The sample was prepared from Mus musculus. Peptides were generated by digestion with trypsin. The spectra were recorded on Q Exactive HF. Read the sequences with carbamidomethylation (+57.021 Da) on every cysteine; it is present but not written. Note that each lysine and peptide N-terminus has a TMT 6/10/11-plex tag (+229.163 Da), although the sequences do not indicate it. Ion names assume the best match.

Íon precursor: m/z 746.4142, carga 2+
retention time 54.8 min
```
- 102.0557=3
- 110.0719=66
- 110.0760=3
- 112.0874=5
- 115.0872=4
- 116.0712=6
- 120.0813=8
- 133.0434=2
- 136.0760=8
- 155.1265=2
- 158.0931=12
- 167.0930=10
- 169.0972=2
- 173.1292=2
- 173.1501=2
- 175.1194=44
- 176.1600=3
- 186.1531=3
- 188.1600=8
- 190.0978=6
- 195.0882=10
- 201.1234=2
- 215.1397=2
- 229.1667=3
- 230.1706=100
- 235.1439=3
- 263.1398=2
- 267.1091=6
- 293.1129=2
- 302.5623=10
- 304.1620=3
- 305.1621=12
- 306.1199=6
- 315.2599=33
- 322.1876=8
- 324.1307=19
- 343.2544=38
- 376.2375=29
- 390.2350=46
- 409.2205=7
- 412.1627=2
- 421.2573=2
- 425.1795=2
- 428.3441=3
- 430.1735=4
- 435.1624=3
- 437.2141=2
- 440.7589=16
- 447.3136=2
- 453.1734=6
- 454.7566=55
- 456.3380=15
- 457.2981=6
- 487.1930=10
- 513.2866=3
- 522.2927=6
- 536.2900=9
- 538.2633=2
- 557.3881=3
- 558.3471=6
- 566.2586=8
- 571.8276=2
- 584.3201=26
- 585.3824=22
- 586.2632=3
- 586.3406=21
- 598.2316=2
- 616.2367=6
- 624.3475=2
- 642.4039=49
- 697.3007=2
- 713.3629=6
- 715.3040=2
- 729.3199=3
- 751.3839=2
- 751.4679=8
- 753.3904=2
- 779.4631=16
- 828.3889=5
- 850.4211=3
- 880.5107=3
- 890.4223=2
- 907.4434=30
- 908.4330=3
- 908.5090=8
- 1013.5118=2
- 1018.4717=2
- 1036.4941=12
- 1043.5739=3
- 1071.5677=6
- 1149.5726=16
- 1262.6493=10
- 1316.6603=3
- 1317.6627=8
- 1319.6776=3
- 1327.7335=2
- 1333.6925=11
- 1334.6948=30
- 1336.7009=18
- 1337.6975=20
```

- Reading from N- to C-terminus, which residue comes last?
  Arginine, written R.

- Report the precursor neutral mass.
  A neutral mass of 1490.814 Da follows from (m/z − 1.00728) × 2.

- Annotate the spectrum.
  175.1194 [y1 +R] | 322.1876 [y2 +F] | 421.2573 [y3 +V] | 584.3201 [y4 +Y] | 713.3629 [y5 +E] | 850.4211 [y6 +H] | 907.4434 [y7 +G] | 1036.4941 [y8 +E] | 1149.5726 [y9 +L] | 343.2544 [b1 +L] | 456.3380 [b2 +L] | 585.3824 [b3 +E] | 642.4039 [b4 +G] | 779.4631 [b5 +H] | 390.2350 [b5++] | 908.5090 [b6 +E] | 454.7566 [b6++] | 1071.5677 [b7 +Y] | 536.2900 [b7++] | 158.0931 [y1-NH3] | 305.1621 [y2-NH3] | 890.4223 [y7-NH3] | 1018.4717 [y8-H2O] | 315.2599 [a1] | 428.3441 [a2] | 557.3881 [a3] | 751.4679 [a5] | 880.5107 [a6] | 1043.5739 [a7] | 167.0930 [int. GH-CO] | 195.0882 [int. GH] | 235.1439 [int. YV-CO] | 263.1398 [int. YV] | 267.1091 [int. HE] | 293.1129 [int. EY] | 306.1199 [int. EGH-H2O] | 324.1307 [int. EGH] | 412.1627 [int. HEY-H2O] | 430.1735 [int. HEY] | 437.2141 [int. LEGH] | 453.1734 [int. EGHE] | 487.1930 [int. GHEY] | 102.0557 [imm. E] | 110.0719 [imm. H] | 112.0874 [imm. R-NH3] | 120.0813 [imm. F] | 136.0760 [imm. Y] | 230.1706 [cleaved tag]

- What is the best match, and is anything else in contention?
  LLEGHEYVFR
P(correct): 0.99

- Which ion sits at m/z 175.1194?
  It is y1 at m/z 175.1194: the last residue (R), charge 1+.

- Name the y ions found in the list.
  y1, y2, y3, y4, y5, y6, y7, y8 and y9.

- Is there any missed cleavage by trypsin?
  No site was missed.

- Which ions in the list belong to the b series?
  b1, b2, b3, b4, b5, b6 and b7.